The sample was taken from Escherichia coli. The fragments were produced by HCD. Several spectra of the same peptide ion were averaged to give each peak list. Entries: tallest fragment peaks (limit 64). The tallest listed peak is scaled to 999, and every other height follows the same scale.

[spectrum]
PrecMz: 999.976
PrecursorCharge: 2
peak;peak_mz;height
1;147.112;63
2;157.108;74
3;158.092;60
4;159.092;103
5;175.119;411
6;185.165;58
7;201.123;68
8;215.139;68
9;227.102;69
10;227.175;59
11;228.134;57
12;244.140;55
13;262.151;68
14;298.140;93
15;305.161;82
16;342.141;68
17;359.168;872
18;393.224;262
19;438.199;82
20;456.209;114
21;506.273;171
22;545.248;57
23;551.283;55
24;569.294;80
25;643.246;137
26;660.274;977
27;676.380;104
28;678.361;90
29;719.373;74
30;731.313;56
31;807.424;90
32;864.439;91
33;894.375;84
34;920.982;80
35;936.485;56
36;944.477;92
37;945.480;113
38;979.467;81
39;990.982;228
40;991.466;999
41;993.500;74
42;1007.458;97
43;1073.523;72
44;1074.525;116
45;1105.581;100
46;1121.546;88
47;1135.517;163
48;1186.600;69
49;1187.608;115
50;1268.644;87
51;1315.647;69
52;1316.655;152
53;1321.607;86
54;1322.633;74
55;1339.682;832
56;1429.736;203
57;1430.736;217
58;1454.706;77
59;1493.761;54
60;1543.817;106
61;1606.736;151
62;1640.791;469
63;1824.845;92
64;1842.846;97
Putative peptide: RSDWDAYLQWGVEAFR - 0.99
Chemical formula: C92H127N25O26
Bonds covered: 12 of 15
Assigned peaks: y1 = 175.119 | y3 = 393.224 | y6 = 678.361 | y7 = 864.439 | y9 = 1105.581 | y10 = 1268.644 | y11 = 1339.682 | y12 = 1454.706 | y13 = 1640.791 | y15 = 1842.846 | b2 = 244.140 | b3 = 359.168 | b4 = 545.248 | b5 = 660.274 | b6 = 731.313 | b7 = 894.375 | b8 = 1007.458 | b9 = 1135.517 | b10 = 1321.607 | b13 = 1606.736 | b15 = 1824.845 | y1-H2O = 157.108 | y1-NH3 = 158.092 | y2-NH3 = 305.161 | b3-NH3 = 342.141 | b5-NH3 = 643.246 | a8 = 979.467 | parent-NH3^2 = 991.466 | imm(W) = 159.092 | b10 M+1 = 1322.633